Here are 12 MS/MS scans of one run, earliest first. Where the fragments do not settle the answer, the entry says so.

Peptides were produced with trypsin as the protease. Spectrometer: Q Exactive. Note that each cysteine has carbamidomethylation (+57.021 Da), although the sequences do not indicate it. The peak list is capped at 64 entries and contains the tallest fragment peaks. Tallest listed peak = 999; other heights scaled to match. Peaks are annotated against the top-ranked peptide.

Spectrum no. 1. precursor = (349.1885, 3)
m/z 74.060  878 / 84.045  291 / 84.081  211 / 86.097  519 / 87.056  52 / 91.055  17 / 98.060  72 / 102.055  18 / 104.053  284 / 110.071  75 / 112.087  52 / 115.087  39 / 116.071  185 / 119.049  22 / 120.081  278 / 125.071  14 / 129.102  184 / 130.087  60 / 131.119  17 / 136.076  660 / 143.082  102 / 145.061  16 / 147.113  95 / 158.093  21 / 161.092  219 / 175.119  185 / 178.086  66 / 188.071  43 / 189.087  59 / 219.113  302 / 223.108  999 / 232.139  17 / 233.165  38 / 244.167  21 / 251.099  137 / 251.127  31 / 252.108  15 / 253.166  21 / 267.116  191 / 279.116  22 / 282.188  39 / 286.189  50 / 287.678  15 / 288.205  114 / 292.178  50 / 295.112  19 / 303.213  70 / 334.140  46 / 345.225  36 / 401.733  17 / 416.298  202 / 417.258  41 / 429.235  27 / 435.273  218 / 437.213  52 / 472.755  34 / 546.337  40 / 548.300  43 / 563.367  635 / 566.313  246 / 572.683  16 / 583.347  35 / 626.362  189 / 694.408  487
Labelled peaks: y1 +K 147.113 | y1++ 74.060 | y2 +R 303.213 | y3 +L 416.298 | y4 +F 563.367 | y4++ 282.188 | y5 +M 694.408 | y5+++ 232.139 | y6++ +Y 429.235 | y7++ +S 472.755 | b2 +TS 189.087 | y1-H2O 129.102 | y1-NH3 130.087 | y2-NH3 286.189 | y4-NH3 546.337 | b3-H2O 334.140 | a2 161.092 | internal YM-CO 267.116 | internal MF 279.116 | internal YM 295.112 | internal MFLR 548.300 | imm(K-NH3) 84.081 | imm(L/I) 86.097 | imm(M) 104.053 | imm(R-NH3) 112.087 | imm(F) 120.081 | imm(Y) 136.076
Call: TSYMFLRK (prob. 99%)
Chemical formula: C48H76N12O12S | Precursor mass error: +1.0 ppm | Backbone bonds with an ion: 7 of 7 | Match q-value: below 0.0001 | Order taken from the database: none

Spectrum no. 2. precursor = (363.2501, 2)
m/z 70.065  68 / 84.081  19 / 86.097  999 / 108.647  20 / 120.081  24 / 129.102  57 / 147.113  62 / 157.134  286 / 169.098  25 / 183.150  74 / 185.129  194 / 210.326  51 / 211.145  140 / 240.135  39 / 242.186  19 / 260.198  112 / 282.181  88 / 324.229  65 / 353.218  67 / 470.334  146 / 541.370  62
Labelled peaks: y1 +K 147.113 | y2 +L 260.198 | y4 +PL 470.334 | y5 +A 541.370 | b2 +LA 185.129 | b4 +AP 353.218 | y1-H2O 129.102 | y2-H2O 242.186 | a2 157.134 | internal AP 169.098 | internal PL-CO 183.150 | internal PL 211.145 | internal AAP 240.135 | internal APL 282.181 | internal PLL 324.229 | imm(P) 70.065 | imm(K-NH3) 84.081 | imm(L/I) 86.097
Call: LAAPLLK (prob. 85%)
Chemical formula: C35H64N8O8 | Precursor mass error: +1.3 ppm | Backbone bonds with an ion: 5 of 6 | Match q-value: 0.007 | Order taken from the database: L1-A2

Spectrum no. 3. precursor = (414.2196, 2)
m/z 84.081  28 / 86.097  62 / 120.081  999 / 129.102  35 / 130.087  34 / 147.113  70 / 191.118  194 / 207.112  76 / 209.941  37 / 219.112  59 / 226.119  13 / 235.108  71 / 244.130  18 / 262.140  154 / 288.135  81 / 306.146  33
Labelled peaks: no assignments
Call: not identified

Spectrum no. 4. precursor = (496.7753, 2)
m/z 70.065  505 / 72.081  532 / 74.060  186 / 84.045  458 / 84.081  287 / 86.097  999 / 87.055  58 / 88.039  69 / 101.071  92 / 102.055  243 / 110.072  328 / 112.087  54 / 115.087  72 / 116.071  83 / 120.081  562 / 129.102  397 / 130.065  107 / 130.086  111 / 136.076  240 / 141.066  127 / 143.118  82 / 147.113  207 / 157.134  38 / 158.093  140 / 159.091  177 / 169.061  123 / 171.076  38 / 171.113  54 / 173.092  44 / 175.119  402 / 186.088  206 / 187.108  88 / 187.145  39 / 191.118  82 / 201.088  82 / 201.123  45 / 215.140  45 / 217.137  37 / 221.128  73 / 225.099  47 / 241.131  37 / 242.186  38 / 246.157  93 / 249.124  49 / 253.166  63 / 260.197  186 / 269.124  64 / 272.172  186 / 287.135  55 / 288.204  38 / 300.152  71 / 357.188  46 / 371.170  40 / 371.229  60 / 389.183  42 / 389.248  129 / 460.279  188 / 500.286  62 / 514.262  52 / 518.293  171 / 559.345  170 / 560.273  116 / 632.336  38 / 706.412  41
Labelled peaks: y1 +K 147.113 | y2 +L 260.197 | y4 +AE 460.279 | y5 +V 559.345 | y6 +F 706.412 | b2 +AN 186.088 | b3 +T 287.135 | y1-H2O 129.102 | y1-NH3 130.086 | y2-H2O 242.186 | y3-H2O 371.229 | b2-NH3 169.061 | b3-H2O 269.124 | a2 158.093 | imm(V) 72.081 | imm(T) 74.060 | imm(E-H2O) 84.045 | imm(K-NH3) 84.081 | imm(L/I) 86.097 | imm(N) 87.055 | imm(E) 102.055 | imm(F) 120.081
Call: ANTFVAELK (prob. 90%)
Chemical formula: C45H73N11O14 | Precursor mass error: +2.2 ppm | Backbone bonds with an ion: 6 of 8 | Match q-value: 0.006 | Order taken from the database: A1-N2, A6-E7

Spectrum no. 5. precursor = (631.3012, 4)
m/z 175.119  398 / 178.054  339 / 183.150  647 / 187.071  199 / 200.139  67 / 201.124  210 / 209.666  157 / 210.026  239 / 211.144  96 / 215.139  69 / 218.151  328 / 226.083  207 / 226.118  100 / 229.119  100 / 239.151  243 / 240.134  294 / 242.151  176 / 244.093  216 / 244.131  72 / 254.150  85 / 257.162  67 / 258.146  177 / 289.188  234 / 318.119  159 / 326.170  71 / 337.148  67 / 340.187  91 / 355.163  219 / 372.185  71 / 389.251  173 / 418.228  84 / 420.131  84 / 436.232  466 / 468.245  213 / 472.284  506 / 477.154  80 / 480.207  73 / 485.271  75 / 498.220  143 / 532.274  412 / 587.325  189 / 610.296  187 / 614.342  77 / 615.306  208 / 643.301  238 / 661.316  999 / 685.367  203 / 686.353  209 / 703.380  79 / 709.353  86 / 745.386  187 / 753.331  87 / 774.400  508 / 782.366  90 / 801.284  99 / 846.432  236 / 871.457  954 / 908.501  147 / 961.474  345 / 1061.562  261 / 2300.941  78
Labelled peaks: y2 +AK 218.151 | y3 +A 289.188 | y4 +E 418.228 | y5 +N 532.274 | y6 +E 661.316 | y7 +I 774.400 | y8 +P 871.457 | y8++ 436.232 | b2 +QK 257.162 | b3 +D 372.185 | b4 +I 485.271 | b6 +FA 703.380 | y2-H2O 200.139 | y2-NH3 201.124 | y6-H2O 643.301 | b2-H2O 239.151 | b2-NH3 240.134 | b3-NH3 355.163 | b4-NH3 468.245 | b6-H2O 685.367 | b6-NH3 686.353 | b13-NH3++ 753.331 | internal PI-CO 183.150 | internal PI 211.144 | internal EN-H2O 226.083 | internal DI 229.119 | internal EN 244.093 | internal KD 244.131 | internal EPI 340.187
Call: QKDIFAMDDKSENEPIENEAAK (prob. 99%)
Chemical formula: C106H168N28O41S | Precursor mass error: +4.5 ppm | Backbone bonds with an ion: 11 of 21 | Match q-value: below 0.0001 | Order taken from the database: Q1-K2, F5-A6, M7-E14, A21-K22

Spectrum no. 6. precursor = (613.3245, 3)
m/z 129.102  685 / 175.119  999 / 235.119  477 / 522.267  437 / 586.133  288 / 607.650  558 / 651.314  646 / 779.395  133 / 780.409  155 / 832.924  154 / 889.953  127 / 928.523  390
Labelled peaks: y1 +R 175.119 | b2++ +KK 129.102 | precursor-NH3+++ 607.650
Call: KKFYVFGVAM[+15.9949]TMMIR (prob. 25%); alternatively KKFYVFGVAMTM[+15.9949]MIR (prob. 15%); alternatively KKFYVFGVAMTMM[+15.9949]IR (prob. 5%)

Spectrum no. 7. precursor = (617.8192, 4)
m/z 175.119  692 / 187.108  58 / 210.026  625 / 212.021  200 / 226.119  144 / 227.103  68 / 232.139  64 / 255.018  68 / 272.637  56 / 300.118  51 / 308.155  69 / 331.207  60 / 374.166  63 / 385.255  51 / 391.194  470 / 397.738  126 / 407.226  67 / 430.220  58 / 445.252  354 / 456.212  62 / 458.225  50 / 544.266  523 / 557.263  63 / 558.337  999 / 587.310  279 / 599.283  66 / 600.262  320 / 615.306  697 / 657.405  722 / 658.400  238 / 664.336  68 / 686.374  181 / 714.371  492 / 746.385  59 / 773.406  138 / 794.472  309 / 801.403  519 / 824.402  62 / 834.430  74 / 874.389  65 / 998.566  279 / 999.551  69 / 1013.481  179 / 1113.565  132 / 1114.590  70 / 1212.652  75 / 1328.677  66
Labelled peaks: y1 +R 175.119 | y2 +G 232.139 | y3 +V 331.207 | y4 +N 445.252 | y5 +I 558.337 | y6 +V 657.405 | y7 +H 794.472 | y7++ 397.738 | y9 +GF 998.566 | y10 +D 1113.565 | y11 +V 1212.652 | y12++ +D 664.336 | y15++ +PDK 834.430 | b3 +RIC 430.220 | b4 +N 544.266 | b4++ 272.637 | b5 +A 615.306 | b5++ 308.155 | b6 +V 714.371 | b7 +S 801.403 | b9 +PD 1013.481 | b20+++ 746.385 | a5 587.310 | a6 686.374 | a7 773.406 | internal VS 187.108 | internal SPD 300.118 | internal PDKD 456.212 | internal DKDV 458.225
Call: RICNAVSPDKDVDGFHVINVGR (prob. 99%)
Chemical formula: C105H170N34O33S | Precursor mass error: +3.5 ppm | Backbone bonds with an ion: 17 of 21 | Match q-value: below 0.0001 | Order taken from the database: R1-C3, P8-D9, G14-F15

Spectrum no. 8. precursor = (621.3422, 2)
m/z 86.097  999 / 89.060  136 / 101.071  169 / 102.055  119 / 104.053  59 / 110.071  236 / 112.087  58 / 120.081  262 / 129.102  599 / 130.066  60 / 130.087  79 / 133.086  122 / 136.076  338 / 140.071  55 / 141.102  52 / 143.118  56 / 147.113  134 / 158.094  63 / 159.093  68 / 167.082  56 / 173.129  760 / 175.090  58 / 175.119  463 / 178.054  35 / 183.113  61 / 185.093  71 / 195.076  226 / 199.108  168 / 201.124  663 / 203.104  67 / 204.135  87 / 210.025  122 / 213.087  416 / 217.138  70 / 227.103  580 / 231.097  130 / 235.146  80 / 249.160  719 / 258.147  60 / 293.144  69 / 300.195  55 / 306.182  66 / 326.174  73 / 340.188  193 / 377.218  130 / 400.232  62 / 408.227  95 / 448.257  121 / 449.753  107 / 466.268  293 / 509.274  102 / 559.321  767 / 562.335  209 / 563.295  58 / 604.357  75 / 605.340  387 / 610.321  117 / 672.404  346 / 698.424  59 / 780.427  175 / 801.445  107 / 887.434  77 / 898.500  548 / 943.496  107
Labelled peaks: y1 +R 175.119 | y5 559.321 | y6 +L 672.404 | y7 +E 801.445 | y8 +P 898.500 | y8++ 449.753 | b2 +ET 231.097 | y1-NH3 158.094 | b2-H2O 213.087 | b3-H2O 326.174 | a1 102.055 | a2 203.104 | internal LPE 340.188 | imm(L/I) 86.097 | imm(R-NH3) 112.087
Call: ETLPELPSVTR (prob. 99%)
Chemical formula: C54H92N14O19 | Precursor mass error: +2.8 ppm | Backbone bonds with an ion: 6 of 10 | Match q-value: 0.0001 | Order taken from the database: E1-T2, P7-T10

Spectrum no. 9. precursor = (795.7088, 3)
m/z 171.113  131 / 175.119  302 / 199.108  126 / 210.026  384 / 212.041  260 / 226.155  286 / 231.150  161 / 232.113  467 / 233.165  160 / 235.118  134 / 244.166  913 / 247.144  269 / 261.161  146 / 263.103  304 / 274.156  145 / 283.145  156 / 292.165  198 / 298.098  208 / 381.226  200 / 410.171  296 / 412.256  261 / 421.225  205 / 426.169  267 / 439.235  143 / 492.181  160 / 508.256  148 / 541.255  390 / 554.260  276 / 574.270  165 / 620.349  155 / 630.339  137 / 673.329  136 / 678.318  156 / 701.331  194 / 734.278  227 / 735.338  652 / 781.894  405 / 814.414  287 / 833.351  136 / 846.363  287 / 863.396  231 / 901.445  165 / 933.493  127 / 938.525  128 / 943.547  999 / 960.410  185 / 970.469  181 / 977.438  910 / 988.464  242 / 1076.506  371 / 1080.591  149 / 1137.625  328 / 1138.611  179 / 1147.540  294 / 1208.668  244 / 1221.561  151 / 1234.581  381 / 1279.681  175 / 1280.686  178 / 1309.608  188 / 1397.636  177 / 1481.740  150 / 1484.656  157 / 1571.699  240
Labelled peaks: y2 +PK 244.166 | y3 +H 381.226 | y4 +C 541.255 | y5 +H 678.318 | y6 +G 735.338 | y7 +Q 863.396 | y8 +N 977.438 | y9 +V 1076.506 | y10 +A 1147.540 | y10++ 574.270 | y11 +S 1234.581 | y12 +Y 1397.636 | y13 +S 1484.656 | y14 +S 1571.699 | b2 +KY 292.165 | b3 +F 439.235 | b4 +D 554.260 | b5 +F 701.331 | b6 +L 814.414 | b7 +S 901.445 | b8 +S 988.464 | b11 +YSA 1309.608 | y2-H2O 226.155 | y7-NH3 846.363 | y8-NH3 960.410 | b2-H2O 274.156 | b3-H2O 421.225 | b8-H2O 970.469 | b10-NH3 1221.561 | internal AV 171.113 | internal FL-CO 233.165 | internal HP 235.118 | internal FL 261.161 | internal FD 263.103 | internal HC 298.098 | internal FDF 410.171 | internal YFD 426.169 | internal GHCH 492.181
Call: KYFDFLSSYSAVNQGHCHPK (prob. 99%)
Chemical formula: C108H153N29O31S | Precursor mass error: +1.6 ppm | Backbone bonds with an ion: 17 of 19 | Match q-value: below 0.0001 | Order taken from the database: K1-Y2, P19-K20

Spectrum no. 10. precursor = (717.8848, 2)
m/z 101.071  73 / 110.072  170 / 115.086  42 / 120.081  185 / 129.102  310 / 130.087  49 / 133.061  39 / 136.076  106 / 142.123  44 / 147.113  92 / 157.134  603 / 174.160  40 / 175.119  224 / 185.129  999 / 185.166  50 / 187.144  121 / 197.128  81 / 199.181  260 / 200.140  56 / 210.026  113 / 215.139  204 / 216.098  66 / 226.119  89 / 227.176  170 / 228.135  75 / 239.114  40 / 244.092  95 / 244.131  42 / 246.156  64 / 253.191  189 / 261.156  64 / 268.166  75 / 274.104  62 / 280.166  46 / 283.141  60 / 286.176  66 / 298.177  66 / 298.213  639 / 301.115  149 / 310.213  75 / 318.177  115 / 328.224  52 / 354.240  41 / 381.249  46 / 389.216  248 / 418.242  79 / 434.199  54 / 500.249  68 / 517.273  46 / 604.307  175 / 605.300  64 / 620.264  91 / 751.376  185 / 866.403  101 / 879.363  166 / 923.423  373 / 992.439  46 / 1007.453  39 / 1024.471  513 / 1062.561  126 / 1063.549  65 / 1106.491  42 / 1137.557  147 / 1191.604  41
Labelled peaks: y1 +K 147.113 | y2 +N 261.156 | y3 +G 318.177 | y4 +A 389.216 | y5 +Q 517.273 | y6 +S 604.307 | y7 +F 751.376 | y8 +D 866.403 | y9 +G 923.423 | y10 +T 1024.471 | y11 +L 1137.557 | b2 +AL 185.129 | b3 +L 298.213 | y1-H2O 129.102 | y1-NH3 130.087 | y2-NH3 244.131 | y5-NH3 500.249 | y10-NH3 1007.453 | a2 157.134 | internal LT-CO 187.144 | internal LT-H2O 197.128 | internal LL-CO 199.181 | internal LT 215.139 | internal SQ 216.098 | internal LL 227.176 | internal TGD 274.104 | internal LLT-H2O 310.213 | internal LLT 328.224 | imm(Q) 101.071 | imm(F) 120.081
Call: ALLLTGDFSQAGNK (prob. 99%)
Chemical formula: C63H103N17O21 | Precursor mass error: +2.5 ppm | Backbone bonds with an ion: 12 of 13 | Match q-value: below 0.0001 | Order taken from the database: A1-L2

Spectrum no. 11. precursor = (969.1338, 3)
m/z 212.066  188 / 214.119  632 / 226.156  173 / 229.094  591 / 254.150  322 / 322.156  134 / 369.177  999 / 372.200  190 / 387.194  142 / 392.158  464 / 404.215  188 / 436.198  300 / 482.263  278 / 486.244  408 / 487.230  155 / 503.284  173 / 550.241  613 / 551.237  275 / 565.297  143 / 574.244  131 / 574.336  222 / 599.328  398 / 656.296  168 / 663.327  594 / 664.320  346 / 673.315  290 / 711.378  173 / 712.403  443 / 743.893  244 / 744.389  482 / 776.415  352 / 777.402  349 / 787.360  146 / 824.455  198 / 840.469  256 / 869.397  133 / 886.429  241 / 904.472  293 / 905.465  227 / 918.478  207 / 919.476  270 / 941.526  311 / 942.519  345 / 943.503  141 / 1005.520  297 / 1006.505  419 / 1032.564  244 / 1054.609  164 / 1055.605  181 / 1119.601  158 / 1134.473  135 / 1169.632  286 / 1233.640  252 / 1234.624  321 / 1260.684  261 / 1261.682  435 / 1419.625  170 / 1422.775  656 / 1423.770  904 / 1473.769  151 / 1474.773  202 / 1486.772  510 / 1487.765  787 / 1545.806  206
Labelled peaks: y4 503.284 | y12 1487.765 | y12++ 744.389 | y3-H2O 372.200
Call: DPVACEDVAVNFTQEEWALLDISQR (prob. 20%); alternatively VTSRGDGGAAVLDSLDWPVGSEEVACTR picked at isotope +1 (prob. 10%)

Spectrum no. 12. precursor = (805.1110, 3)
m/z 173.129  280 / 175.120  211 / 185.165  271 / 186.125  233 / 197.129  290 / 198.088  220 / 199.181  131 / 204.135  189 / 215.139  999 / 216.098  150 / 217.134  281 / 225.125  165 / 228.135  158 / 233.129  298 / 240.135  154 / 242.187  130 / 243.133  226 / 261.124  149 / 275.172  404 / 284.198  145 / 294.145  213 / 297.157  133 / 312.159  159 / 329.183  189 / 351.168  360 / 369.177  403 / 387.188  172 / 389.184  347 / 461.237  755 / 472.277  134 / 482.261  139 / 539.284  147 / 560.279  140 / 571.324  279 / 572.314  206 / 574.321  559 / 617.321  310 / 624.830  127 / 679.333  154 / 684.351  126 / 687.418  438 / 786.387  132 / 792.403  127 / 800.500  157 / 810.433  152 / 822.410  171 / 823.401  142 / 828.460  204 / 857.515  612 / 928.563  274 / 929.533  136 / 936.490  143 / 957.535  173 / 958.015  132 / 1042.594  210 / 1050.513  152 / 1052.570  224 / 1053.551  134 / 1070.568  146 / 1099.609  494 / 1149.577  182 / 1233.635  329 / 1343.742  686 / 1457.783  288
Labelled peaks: y2 +GK 204.135 | y3 +A 275.172 | y5 +GE 461.237 | y6 +L 574.321 | y8 +LL 800.500 | y9 +G 857.515 | y10 +A 928.563 | y11 +N 1042.594 | y12 +G 1099.609 | y14 +PF 1343.742 | y15 +N 1457.783 | y20++ 957.535 | b2 +EL 243.133 | b4 +SG 387.188 | b9 828.460 | b11 +KN 1070.568 | y2-H2O 186.125 | b2-H2O 225.125 | b3-H2O 312.159 | b4-H2O 369.177 | b5-H2O 482.261 | b6-H2O 539.284 | b9-H2O 810.433 | b11-H2O 1052.570 | b11-NH3 1053.551 | a2 215.139 | internal GSA-H2O 198.088 | internal GSA 216.098 | internal GLG 228.135 | internal LK 242.187 | internal GLL 284.198 | internal LGSA 329.183
Call: ELSGLGSALKNPFGNAGLLLGEAGK (prob. 99%)
Chemical formula: C107H177N29O34 | Precursor mass error: +4.1 ppm | Backbone bonds with an ion: 15 of 24 | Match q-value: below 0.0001 | Order taken from the database: E1-L2, S3-G4, G6-L9, P12-F13, G21-E22, G24-K25